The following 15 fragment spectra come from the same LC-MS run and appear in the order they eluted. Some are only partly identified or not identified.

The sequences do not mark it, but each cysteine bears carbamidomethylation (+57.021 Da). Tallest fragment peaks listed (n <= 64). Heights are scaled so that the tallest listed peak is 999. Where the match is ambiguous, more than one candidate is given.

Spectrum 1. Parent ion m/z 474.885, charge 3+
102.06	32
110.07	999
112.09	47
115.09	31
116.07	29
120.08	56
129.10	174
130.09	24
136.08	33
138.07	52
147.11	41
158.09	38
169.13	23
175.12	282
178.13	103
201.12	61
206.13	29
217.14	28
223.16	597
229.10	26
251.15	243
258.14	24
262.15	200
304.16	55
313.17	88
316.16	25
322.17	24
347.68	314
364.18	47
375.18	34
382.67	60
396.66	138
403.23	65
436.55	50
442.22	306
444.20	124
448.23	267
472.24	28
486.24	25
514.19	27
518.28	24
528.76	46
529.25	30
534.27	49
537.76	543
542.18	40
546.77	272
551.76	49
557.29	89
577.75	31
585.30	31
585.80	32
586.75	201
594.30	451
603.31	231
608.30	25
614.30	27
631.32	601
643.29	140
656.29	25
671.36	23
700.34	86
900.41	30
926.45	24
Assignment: HIMSRS[+79.9663]PMVER
Posterior probability: 98%
Could also be: none in contention
Modifications: phosphorylation on S6 | Calculated monoisotopic mass: 1421.6309 Da | Measured neutral mass: 1421.633 Da
Assigned peaks:
y1	175.12
y2	304.16
y3	403.23
y4	534.27
y5	631.32
y5++	316.16
y9++	586.75
y10++	643.29
b2	251.15
b5++	313.17
b6++	396.66
y1-NH3	158.09
y5-NH3	614.30
y6-H3PO4	700.34
y8-H3PO4++	472.24
y9-H3PO4++	537.76
y9-H2O++	577.75
y10-H3PO4++	594.30
b3-H2O	364.18
b5-NH3	608.30
b6-H3PO4++	347.68
a2	223.16
prec-H3PO4+++	442.22
int. PM	229.10
int. MSR	375.18
int. MSRS[+79.9663]	542.18
imm(E)	102.06
imm(H)	110.07
imm(R-NH3)	112.09

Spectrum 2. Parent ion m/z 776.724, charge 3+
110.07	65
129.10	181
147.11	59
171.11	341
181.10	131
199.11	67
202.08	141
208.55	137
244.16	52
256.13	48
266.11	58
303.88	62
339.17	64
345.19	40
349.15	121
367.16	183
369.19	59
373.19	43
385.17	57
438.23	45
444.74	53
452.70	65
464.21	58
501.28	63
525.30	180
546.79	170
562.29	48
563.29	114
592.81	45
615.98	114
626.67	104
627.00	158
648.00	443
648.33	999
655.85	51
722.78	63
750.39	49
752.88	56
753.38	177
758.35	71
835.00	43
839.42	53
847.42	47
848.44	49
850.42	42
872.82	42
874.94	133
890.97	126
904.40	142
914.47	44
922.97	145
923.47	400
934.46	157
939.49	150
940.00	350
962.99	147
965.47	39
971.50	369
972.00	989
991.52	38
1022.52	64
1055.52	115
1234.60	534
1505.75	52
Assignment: EGPTPPAATPSHKGGPAM[+15.9949]TPPSPK picked at isotope +2
Posterior probability: 85%
Could also be: none in contention
Modifications: oxidation on M18 | Calculated monoisotopic mass: 2325.1423 Da | Measured neutral mass: 2327.150 Da (M+2 peak)
Assigned peaks:
y1	147.11
y2	244.16
y5	525.30
y11	1055.52
y15++	752.88
y19++	922.97
y20++	971.50
b4	385.17
y1-H2O	129.10
y9-H2O	923.47
y11-CH4SO	991.52
y19-CH4SO++	890.97
y20-CH4SO++	939.49
y20-NH3++	962.99
b3-H2O	266.11
b4-H2O	367.16
b5-H2O	464.21
a3	256.13
int. PPAAT	438.23
imm(H)	110.07
y15++ isotope	753.38
y20-CH4SO++ isotope	940.00
y20++ isotope	972.00

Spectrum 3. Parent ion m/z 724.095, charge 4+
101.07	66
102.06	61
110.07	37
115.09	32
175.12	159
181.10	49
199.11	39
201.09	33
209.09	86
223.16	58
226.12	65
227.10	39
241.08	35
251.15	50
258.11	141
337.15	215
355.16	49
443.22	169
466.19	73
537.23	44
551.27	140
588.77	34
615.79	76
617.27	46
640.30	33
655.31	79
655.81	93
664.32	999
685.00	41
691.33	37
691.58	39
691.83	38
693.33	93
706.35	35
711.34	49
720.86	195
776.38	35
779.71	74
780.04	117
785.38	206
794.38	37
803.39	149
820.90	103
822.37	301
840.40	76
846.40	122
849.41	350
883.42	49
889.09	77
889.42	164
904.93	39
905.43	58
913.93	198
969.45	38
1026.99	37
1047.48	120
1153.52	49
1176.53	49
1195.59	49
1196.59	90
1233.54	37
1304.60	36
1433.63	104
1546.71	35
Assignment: EPQEAREPQEGAELPEATGTTSHRDR picked at isotope +2
Posterior probability: 99%
Could also be: none in contention
Modifications: none | Calculated monoisotopic mass: 2890.3442 Da | Measured neutral mass: 2892.351 Da (M+2 peak)
Assigned peaks:
y1	175.12
y10++	551.27
y11++	615.79
y12++	664.32
y12+++	443.22
y13++	720.86
y14++	785.38
y15++	820.90
y16++	849.41
y17++	913.93
y21+++	779.71
y22+++	803.39
y23+++	846.40
y24+++	889.09
y25++++	691.33
b2	227.10
b3	355.16
b6	711.34
y12-H2O++	655.31
y12-NH3++	655.81
y14-H2O++	776.38
y17-H2O++	904.93
y18-NH3++	969.45
b2-H2O	209.09
b3-H2O	337.15
b4-H2O	466.19
b5-H2O	537.23
b6-H2O	693.33
b7-H2O	822.37
b9-H2O	1047.48
b10-H2O	1176.53
b10-H2O++	588.77
b11-H2O	1233.54
b11-H2O++	617.27
b12-H2O	1304.60
b13-H2O	1433.63
b14-H2O	1546.71
a1	102.06
a2	199.11
int. EA	201.09
int. PQ	226.12
int. QE	258.11
imm(Q)	101.07
imm(H)	110.07
y25++++ isotope	691.58
y25++++ 2nd isotope	691.83
y21+++ isotope	780.04
y24+++ isotope	889.42
y17-H2O++ isotope	905.43

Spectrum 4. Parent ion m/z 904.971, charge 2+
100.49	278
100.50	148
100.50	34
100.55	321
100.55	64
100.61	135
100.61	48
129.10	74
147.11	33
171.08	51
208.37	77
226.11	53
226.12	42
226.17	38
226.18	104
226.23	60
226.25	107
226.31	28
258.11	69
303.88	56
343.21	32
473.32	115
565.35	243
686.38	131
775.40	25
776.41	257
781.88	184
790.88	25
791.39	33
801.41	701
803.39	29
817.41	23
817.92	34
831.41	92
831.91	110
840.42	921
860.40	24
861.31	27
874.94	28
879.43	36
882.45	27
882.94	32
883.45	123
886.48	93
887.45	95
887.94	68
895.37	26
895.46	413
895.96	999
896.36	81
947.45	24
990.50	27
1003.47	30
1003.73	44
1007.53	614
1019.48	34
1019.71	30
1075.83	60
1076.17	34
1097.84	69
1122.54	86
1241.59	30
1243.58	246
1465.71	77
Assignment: VSRTLEDQANEYRVK picked at isotope +1
Posterior probability: 85%
Could also be: none in contention
Modifications: none | Calculated monoisotopic mass: 1806.9224 Da | Measured neutral mass: 1807.927 Da (M+1 peak)
Assigned peaks:
y1	147.11
y4	565.35
y8	1007.53
y9	1122.54
y12	1465.71
b3	343.21
b6	686.38
b7	801.41
b11	1243.58
b13++	781.88
b14++	831.41
y1-H2O	129.10
y8-NH3	990.50
prec-H2O++	895.46
prec-NH3++	895.96
b14++ isotope	831.91

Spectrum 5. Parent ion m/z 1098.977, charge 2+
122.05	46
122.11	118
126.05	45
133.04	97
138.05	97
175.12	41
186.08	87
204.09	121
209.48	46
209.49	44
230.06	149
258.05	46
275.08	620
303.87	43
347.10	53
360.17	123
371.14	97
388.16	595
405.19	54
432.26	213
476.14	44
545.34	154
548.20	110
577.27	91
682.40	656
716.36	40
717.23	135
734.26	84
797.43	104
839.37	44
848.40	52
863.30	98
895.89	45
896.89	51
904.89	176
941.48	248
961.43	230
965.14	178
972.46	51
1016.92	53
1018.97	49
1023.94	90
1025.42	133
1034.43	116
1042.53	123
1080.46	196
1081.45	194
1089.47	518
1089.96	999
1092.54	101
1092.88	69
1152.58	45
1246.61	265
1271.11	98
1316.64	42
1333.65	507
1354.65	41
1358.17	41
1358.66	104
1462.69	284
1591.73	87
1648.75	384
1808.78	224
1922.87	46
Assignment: CNLCGEESFGTGSDHLREK picked at isotope +1
Posterior probability: 99%
Could also be: none in contention
Modifications: only the fixed ones | Calculated monoisotopic mass: 2194.9372 Da | Measured neutral mass: 2195.939 Da (M+1 peak)
Assigned peaks:
y3	432.26
y4	545.34
y5	682.40
y6	797.43
y8	941.48
y9	1042.53
y11	1246.61
y12	1333.65
y13	1462.69
y14	1591.73
y15	1648.75
y16	1808.78
y16++	904.89
y17++	961.43
b2	275.08
b3	388.16
b4	548.20
b6	734.26
b7	863.30
b18++	1025.42
y16-H2O++	895.89
b2-NH3	258.05
b3-NH3	371.14
b6-NH3	717.23
b18-NH3++	1016.92
a1	133.04
a3	360.17
prec-H2O++	1089.47
prec-NH3++	1089.96
int. CGE	347.10
int. CGEE	476.14

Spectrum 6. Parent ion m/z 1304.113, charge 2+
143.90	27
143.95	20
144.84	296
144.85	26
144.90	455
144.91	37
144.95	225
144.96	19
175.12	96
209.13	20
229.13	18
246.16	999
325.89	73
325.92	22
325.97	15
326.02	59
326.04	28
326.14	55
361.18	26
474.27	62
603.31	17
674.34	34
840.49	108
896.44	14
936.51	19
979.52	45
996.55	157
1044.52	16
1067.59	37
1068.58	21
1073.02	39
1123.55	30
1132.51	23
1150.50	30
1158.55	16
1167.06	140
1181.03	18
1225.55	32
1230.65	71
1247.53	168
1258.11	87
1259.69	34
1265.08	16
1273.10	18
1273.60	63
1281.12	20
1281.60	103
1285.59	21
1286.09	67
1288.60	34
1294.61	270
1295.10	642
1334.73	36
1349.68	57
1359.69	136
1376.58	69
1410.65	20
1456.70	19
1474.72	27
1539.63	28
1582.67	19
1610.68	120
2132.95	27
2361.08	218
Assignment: GSESTGPVTCRDEYAPPKAELDAR picked at isotope +1
Posterior probability: 99%
Could also be: none in contention
Modifications: only the fixed ones | Calculated monoisotopic mass: 2605.2078 Da | Measured neutral mass: 2606.211 Da (M+1 peak)
Assigned peaks:
y1	175.12
y2	246.16
y3	361.18
y4	474.27
y5	603.31
y6	674.34
y9	996.55
y10	1067.59
y11	1230.65
y12	1359.69
y13	1474.72
y18++	1044.52
y19++	1073.02
y20++	1123.55
y21++	1167.06
b11	1132.51
b12	1247.53
b13	1376.58
b14	1539.63
b15	1610.68
b20	2132.95
b22	2361.08
b22++	1181.03
y2-NH3	229.13
y9-NH3	979.52
y13-H2O	1456.70
y21-NH3++	1158.55
a15	1582.67
prec-H2O++	1294.61
prec-NH3++	1295.10

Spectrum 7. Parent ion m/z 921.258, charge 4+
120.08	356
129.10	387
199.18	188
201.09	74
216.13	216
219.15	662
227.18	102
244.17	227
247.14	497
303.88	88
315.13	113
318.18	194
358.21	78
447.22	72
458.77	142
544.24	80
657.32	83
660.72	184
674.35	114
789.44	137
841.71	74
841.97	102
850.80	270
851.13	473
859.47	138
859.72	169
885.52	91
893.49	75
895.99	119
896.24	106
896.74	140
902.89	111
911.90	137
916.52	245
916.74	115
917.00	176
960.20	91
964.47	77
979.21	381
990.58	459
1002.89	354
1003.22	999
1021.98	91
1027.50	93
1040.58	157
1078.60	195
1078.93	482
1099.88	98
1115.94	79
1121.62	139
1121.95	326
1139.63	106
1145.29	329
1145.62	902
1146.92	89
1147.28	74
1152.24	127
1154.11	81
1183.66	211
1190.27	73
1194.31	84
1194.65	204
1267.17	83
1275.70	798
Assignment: VFAENLAGLSKPSPSSDPIKACRPIKPPGPPINPK picked at isotope +2
Posterior probability: 90%
Could also be: none in contention
Modifications: only the fixed ones | Calculated monoisotopic mass: 3678.9920 Da | Measured neutral mass: 3681.003 Da (M+2 peak)
Assigned peaks:
y2	244.17
y3	358.21
y9	916.52
y9++	458.77
y16++	885.52
y18++	990.58
y18+++	660.72
y22++	1183.66
y22+++	789.44
y24++	1275.70
y24+++	850.80
y25+++	893.49
y27+++	960.20
y28+++	979.21
y29+++	1002.89
y30+++	1040.58
y31+++	1078.60
y32+++	1121.62
y33+++	1145.29
y34+++	1194.31
y34++++	895.99
b2	247.14
b3	318.18
b4	447.22
b6	674.35
y1-H2O	129.10
y24-NH3++	1267.17
b5-NH3	544.24
b6-NH3	657.32
a2	219.15
int. AE	201.09
int. SK	216.13
int. AEN	315.13
imm(F)	120.08
y24+++ isotope	851.13
y34++++ isotope	896.24
y29+++ isotope	1003.22
y31+++ isotope	1078.93
y32+++ isotope	1121.95
y33+++ isotope	1145.62
y34+++ isotope	1194.65

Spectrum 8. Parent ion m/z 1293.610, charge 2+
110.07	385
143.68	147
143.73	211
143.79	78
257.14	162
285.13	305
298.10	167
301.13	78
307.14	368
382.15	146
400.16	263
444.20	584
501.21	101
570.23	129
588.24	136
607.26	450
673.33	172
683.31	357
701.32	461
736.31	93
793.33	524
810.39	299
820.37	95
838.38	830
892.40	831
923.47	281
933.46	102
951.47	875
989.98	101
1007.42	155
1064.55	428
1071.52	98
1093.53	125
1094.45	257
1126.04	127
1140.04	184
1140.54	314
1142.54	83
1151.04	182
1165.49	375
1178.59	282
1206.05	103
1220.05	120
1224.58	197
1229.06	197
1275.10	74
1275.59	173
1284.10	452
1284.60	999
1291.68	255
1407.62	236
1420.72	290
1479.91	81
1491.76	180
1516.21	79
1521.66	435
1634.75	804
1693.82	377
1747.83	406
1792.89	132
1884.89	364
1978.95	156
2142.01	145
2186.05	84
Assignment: HFDTSLHILNLEASDVGEYHCK picked at isotope +1
Posterior probability: 99%
Could also be: none in contention
Modifications: only the fixed ones | Calculated monoisotopic mass: 2584.2016 Da | Measured neutral mass: 2585.205 Da (M+1 peak)
Assigned peaks:
y2	307.14
y3	444.20
y4	607.26
y5	736.31
y6	793.33
y7	892.40
y8	1007.42
y9	1094.45
y10	1165.49
y12	1407.62
y13	1521.66
y14	1634.75
y15	1747.83
y16	1884.89
y19	2186.05
y19++	1093.53
y20++	1151.04
y21++	1224.58
b2	285.13
b3	400.16
b4	501.21
b5	588.24
b6	701.32
b7	838.38
b8	951.47
b9	1064.55
b10	1178.59
b11	1291.68
b12	1420.72
b13	1491.76
b15	1693.82
b16	1792.89
b18	1978.95
b18++	989.98
b19	2142.01
b19++	1071.52
b20++	1140.04
b21++	1220.05
y20-NH3++	1142.54
b3-H2O	382.15
b5-H2O	570.23
b6-H2O	683.31
b7-H2O	820.37
b8-H2O	933.46
a2	257.14
a6	673.33
a7	810.39
a8	923.47
prec-H2O++	1284.10
prec-NH3++	1284.60
int. HC	298.10
int. YH	301.13
imm(H)	110.07
b20++ isotope	1140.54

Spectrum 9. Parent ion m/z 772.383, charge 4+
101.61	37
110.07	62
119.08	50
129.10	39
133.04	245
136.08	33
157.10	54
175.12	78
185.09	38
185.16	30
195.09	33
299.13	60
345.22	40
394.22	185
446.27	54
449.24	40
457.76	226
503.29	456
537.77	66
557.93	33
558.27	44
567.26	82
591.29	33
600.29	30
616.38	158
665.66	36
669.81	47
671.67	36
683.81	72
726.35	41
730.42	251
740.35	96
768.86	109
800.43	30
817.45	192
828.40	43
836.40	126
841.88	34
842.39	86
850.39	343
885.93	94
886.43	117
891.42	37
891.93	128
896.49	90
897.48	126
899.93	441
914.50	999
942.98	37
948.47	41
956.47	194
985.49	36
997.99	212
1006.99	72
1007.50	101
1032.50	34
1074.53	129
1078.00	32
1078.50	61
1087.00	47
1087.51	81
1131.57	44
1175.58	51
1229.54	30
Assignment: KAGHPFM[+15.9949]W[+15.9949]NQHLGYVLTCPSNLGTGLR
Posterior probability: 60%
Could also be: KAGHP[+15.9949]FM[+15.9949]WNQHLGYVLTCPSNLGTGLR 10%
The fragments leave the site open.
Measured neutral mass: 3085.503 Da
Assigned peaks for the leading candidate:
y1	175.12
y3	345.22
y4	446.27
y5	503.29
y6	616.38
y7	730.42
y8	817.45
y9	914.50
y9++	457.76
y10	1074.53
y10++	537.77
y11	1175.58
b4	394.22
b10	1229.54
b11++	683.81
b12++	740.35
b13++	768.86
b14++	850.39
b14+++	567.26
b15++	899.93
b15+++	600.29
b16++	956.47
b17++	1006.99
b17+++	671.67
b18++	1087.00
y9-H2O	896.49
y9-NH3	897.48
y9-NH3++	449.24
b14-NH3++	841.88
b15-NH3++	891.42
b17-H2O++	997.99
b18-H2O++	1078.00
b18-NH3++	1078.50
int. PS-CO	157.10
int. PS	185.09
int. GH	195.09
int. PSN	299.13
imm(H)	110.07
imm(C(cam))	133.04
imm(Y)	136.08
b17++ isotope	1007.50
b18++ isotope	1087.51

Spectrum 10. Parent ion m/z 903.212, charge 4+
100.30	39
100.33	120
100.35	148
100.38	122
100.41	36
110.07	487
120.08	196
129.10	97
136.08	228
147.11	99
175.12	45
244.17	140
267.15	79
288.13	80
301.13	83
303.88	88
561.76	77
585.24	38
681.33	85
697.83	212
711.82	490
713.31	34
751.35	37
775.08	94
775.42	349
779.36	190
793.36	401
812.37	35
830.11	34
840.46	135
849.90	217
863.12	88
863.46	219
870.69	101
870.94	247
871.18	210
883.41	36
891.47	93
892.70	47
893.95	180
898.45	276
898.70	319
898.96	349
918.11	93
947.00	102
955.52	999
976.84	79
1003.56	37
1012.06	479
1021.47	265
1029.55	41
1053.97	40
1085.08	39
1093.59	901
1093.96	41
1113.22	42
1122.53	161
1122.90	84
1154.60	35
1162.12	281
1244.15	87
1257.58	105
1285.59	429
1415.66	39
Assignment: FFTREPQDTYHYLPFSLPHRRPHFFFPK picked at isotope +2
Posterior probability: 90%
Could also be: none in contention
Modifications: none | Calculated monoisotopic mass: 3606.8102 Da | Measured neutral mass: 3608.819 Da (M+2 peak)
Assigned peaks:
y1	147.11
y2	244.17
y15++	955.52
y16++	1012.06
y17++	1093.59
y18++	1162.12
y18+++	775.08
y20+++	863.12
b5	681.33
b8	1021.47
b9	1122.53
b9++	561.76
b10	1285.59
b11++	711.82
b12++	793.36
b13++	849.90
y1-H2O	129.10
y15-NH3++	947.00
y16-NH3++	1003.56
y17-NH3++	1085.08
a2	267.15
a10	1257.58
prec-NH3++++	898.45
int. YH	301.13
imm(H)	110.07
imm(F)	120.08
imm(Y)	136.08
y18+++ isotope	775.42
y20+++ isotope	863.46
prec-NH3++++ isotope	898.70
prec-NH3++++ 2nd isotope	898.96

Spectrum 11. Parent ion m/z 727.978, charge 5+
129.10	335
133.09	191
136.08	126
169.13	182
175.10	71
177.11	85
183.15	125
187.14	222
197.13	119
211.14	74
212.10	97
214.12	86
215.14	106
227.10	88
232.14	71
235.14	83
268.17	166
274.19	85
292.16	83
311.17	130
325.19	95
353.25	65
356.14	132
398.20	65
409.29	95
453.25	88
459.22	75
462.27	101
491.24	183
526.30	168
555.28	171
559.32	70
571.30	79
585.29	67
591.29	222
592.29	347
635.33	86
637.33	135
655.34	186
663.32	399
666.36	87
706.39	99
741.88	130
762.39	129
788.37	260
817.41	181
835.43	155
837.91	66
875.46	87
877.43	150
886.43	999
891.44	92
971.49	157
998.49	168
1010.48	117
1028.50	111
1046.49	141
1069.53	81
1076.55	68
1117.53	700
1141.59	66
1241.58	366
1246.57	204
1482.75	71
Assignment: VYKAPEEPNIQVNPLGIPVNSKEPEEVATCVGR picked at isotope +2
Posterior probability: 99%
Could also be: none in contention
Modifications: only the fixed ones | Calculated monoisotopic mass: 3632.8508 Da | Measured neutral mass: 3634.854 Da (M+2 peak)
Assigned peaks:
y2	232.14
y4	491.24
y5	592.29
y6	663.32
y7	762.39
y8	891.44
y10	1117.53
y11	1246.57
y14++	788.37
y15++	837.91
y16++	886.43
y16+++	591.29
y18++	971.49
y20++	1076.55
b4	462.27
b5	559.32
b7	817.41
b9	1028.50
b10	1141.59
b10++	571.30
b11++	635.33
b13	1482.75
b13++	741.88
b16++	875.46
y16-H2O++	877.43
a2	235.14
int. PV-CO	169.13
int. PL-CO	183.15
int. PV	197.13
int. PL	211.14
int. PN	212.10
int. VN	214.12
int. PE	227.10
int. PLG	268.17
int. YK	292.16
int. VNP	311.17
int. PNI	325.19
int. PEE	356.14
int. PVNS	398.20
int. PNIQ	453.25
int. NSKE	459.22
int. PVNSK	526.30
int. PVNSKE	655.34
int. PNIQVN	666.36
imm(Y)	136.08

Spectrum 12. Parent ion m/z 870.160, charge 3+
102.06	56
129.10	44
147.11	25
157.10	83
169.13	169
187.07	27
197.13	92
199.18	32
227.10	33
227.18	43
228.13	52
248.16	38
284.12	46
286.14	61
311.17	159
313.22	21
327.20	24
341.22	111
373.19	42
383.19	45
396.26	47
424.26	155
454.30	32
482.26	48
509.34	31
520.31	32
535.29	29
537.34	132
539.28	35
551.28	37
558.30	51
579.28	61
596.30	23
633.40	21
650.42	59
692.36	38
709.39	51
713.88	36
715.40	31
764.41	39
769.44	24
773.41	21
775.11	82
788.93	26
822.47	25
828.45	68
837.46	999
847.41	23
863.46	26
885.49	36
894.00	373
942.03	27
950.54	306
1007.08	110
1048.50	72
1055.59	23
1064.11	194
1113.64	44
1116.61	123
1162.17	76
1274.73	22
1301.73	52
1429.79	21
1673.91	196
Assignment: VGEPVNLLIPFQGKPRPQVTW[+3.9949]TK
Posterior probability: 80%
Could also be: none in contention
Measured neutral mass: 2607.458 Da
Assigned peaks:
y1	147.11
y2	248.16
y4	539.28
y7	863.46
y9	1116.61
y11	1301.73
y12	1429.79
y12++	715.40
y13++	788.93
y14	1673.91
y14++	837.46
y15++	894.00
y16++	950.54
y17++	1007.08
y18++	1064.11
y19++	1113.64
y20++	1162.17
y20+++	775.11
b2	157.10
b3	286.14
b4	383.19
b5	482.26
b6	596.30
b7	709.39
b8	822.47
y14-H2O++	828.45
y15-NH3++	885.49
y16-NH3++	942.03
y18-NH3++	1055.59
b6-NH3	579.28
b7-NH3	692.36
a2	129.10
int. PV-CO	169.13
int. GE	187.07
int. PV	197.13
int. LL-CO	199.18
int. EP	227.10
int. LL	227.18
int. NL	228.13
int. GEP	284.12
int. PVN	311.17
int. VNL	327.20
int. NLL	341.22
int. PFQ	373.19
int. PVNL	424.26
int. NLLI	454.30
int. PVNLL	537.34
int. PFQGK	558.30
int. PVNLLI	650.42
imm(E)	102.06

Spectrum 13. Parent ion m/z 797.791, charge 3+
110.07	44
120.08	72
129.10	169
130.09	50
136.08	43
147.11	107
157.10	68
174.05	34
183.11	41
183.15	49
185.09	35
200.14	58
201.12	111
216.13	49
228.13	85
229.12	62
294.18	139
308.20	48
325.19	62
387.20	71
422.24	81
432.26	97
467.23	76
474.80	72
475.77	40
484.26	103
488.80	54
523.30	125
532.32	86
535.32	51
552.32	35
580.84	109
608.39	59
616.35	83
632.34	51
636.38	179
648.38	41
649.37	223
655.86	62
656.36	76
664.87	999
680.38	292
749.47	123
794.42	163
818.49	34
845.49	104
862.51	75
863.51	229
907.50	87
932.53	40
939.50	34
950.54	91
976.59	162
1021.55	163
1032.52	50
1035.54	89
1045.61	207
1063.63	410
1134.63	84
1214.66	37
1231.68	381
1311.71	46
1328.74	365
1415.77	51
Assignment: SKVAHILNISPPLNLNPVW[+3.9949]FK
Posterior probability: 90%
Could also be: none in contention
Modifications: oxidation to kynurenine on W19 | Calculated monoisotopic mass: 2390.3474 Da | Measured neutral mass: 2390.351 Da
Assigned peaks:
y1	147.11
y2	294.18
y3	484.26
y5	680.38
y6	794.42
y7	907.50
y8	1021.55
y9	1134.63
y10	1231.68
y10++	616.35
y11	1328.74
y11++	664.87
y12	1415.77
b2	216.13
b5	523.30
b6	636.38
b7	749.47
b8	863.51
b8++	432.26
b9	976.59
b9++	488.80
b10	1063.63
b10++	532.32
b11++	580.84
y1-H2O	129.10
y1-NH3	130.09
y3-NH3	467.23
y10-NH3	1214.66
y11-NH3	1311.71
y11-NH3++	656.36
b10-H2O	1045.61
a6	608.39
int. SP-CO	157.10
int. IS-H2O	183.11
int. SP	185.09
int. LN-CO	200.14
int. IS	201.12
int. LN	228.13
int. PPL	308.20
int. PLN	325.19
int. PVW[+3.9949]	387.20
int. PPLN	422.24
int. PPLNL	535.32
int. PLNLN	552.32
int. PPLNLN	649.37
imm(H)	110.07
imm(F)	120.08

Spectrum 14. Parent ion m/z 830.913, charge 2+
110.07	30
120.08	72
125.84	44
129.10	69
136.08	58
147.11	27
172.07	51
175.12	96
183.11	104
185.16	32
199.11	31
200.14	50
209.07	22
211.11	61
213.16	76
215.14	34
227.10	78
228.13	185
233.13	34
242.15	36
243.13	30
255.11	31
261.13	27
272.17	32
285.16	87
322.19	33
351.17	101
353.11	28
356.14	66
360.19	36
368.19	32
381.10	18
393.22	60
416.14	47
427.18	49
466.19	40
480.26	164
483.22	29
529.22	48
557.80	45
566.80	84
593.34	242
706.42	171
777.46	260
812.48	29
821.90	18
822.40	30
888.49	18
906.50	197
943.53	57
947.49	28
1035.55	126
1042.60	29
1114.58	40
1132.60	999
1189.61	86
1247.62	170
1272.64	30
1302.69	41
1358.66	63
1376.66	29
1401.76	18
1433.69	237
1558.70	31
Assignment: LNGT[+27.9949]DPEEAILSAFR
Posterior probability: 90%
Could also be: none in contention
Modifications: formylation on T4 | Calculated monoisotopic mass: 1659.8104 Da | Measured neutral mass: 1659.811 Da
Assigned peaks:
y1	175.12
y2	322.19
y3	393.22
y4	480.26
y5	593.34
y6	706.42
y7	777.46
y8	906.50
y9	1035.55
y10	1132.60
y10++	566.80
y11	1247.62
y12	1376.66
y13	1433.69
b2	228.13
b3	285.16
b5	529.22
y8-H2O	888.49
y10-H2O	1114.58
y10-H2O++	557.80
y12-H2O	1358.66
b2-NH3	211.11
a2	200.14
prec-H2O++	821.90
prec-NH3++	822.40
int. NG	172.07
int. PE-CO	199.11
int. PE	227.10
int. PEE	356.14
int. NGT[+27.9949]D	416.14
int. PEEA	427.18
imm(F)	120.08

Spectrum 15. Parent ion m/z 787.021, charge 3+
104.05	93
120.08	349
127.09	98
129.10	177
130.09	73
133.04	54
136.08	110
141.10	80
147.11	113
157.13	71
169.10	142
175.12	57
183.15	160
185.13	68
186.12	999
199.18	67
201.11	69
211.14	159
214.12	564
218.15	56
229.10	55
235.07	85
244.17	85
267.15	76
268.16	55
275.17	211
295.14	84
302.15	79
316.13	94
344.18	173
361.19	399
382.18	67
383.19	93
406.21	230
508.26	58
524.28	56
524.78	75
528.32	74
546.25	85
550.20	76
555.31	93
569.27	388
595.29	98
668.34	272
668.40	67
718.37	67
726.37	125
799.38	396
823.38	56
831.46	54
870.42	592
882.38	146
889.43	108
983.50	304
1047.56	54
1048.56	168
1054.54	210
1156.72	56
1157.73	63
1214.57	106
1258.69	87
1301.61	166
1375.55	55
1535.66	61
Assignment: NVFFSPMSM[+15.9949]SCALAMVYMGAK picked at isotope +1
Posterior probability: 90%
Could also be: NVFFSPM[+15.9949]SMSCALAMVYMGAK picked at isotope +1 5%
The fragments leave the site open.
Modifications: oxidation on M9 | Calculated monoisotopic mass: 2357.0387 Da | Measured neutral mass: 2358.041 Da (M+1 peak)
Assigned peaks for the leading candidate:
y1	147.11
y2	218.15
y3	275.17
y4	406.21
y5	569.27
y6	668.34
y7	799.38
y8	870.42
y9	983.50
y10	1054.54
y11	1214.57
y12	1301.61
y14	1535.66
y16++	882.38
b2	214.12
b3	361.19
b4	508.26
b5	595.29
b7	823.38
b12	1375.55
y1-H2O	129.10
y1-NH3	130.09
a2	186.12
int. AL-CO	157.13
int. AL	185.13
int. PM-CO	201.11
int. PM	229.10
int. SM[+15.9949]	235.07
int. FF-CO	267.15
int. FF	295.14
int. AMV	302.15
int. SPM	316.13
int. FFS	382.18
int. PMSM[+15.9949]S	550.20
imm(M)	104.05
imm(F)	120.08
imm(C(cam))	133.04
imm(Y)	136.08

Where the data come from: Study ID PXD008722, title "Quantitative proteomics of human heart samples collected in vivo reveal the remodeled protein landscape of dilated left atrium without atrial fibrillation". Sample: Homo sapiens. Experimental condition: material: right atrium biopsy; clinical group: mitral valve regurgitation; fraction: 7. Digest: trypsin. Spectra from Q Exactive, fragmentation method HCD.